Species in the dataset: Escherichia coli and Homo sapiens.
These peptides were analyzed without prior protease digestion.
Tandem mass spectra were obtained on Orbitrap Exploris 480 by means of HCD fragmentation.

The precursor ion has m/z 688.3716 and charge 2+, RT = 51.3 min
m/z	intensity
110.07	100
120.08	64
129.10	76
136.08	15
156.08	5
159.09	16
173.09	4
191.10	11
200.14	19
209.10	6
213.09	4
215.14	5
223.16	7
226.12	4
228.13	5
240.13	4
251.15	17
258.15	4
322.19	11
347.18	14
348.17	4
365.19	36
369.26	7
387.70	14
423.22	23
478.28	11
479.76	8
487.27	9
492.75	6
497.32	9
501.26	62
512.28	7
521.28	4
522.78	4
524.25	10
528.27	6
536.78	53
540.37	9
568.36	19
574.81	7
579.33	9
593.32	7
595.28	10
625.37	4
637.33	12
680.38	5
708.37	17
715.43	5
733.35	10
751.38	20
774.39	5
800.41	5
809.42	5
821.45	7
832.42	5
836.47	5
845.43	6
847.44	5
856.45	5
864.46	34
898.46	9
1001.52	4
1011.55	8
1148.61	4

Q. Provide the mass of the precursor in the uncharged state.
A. The neutral mass is 1374.729 Da, from (m/z − 1.00728) × 2.

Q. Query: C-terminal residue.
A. Alanine, symbol A.

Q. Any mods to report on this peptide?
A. None.

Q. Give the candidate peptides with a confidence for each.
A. NLHLTGDIHAITA
Match confidence: 99%

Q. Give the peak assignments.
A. y2 = 191.10; y5 = 512.28; y6 = 625.37; y9 = 898.46; y10 = 1011.55; y11 = 1148.61; y11^2+ = 574.81; b2 = 228.13; b3 = 365.19; b4 = 478.28; b5 = 579.33; b7 = 751.38; b8 = 864.46; b9 = 1001.52; b9^2+ = 501.26; b10^2+ = 536.78; b11^2+ = 593.32; y2-18 = 173.09; b3-18 = 347.18; b3-17 = 348.17; b8-17 = 847.44; b9-17^2+ = 492.75; b10-17^2+ = 528.27; a2 = 200.14; a8 = 836.47; HA internal = 209.10; LT internal = 215.14; LH-28 internal = 223.16; LH internal = 251.15; IHA internal = 322.19; imm. H = 110.07

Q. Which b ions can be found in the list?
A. b2, b3, b4, b5, b7, b8, b9, b10 and b11.

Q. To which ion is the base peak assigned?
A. m/z 110.07 is identified as imm. H, representing the immonium ion of histidine.

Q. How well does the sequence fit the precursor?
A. Error in ppm: +2.2 (calculated m/z 688.3701).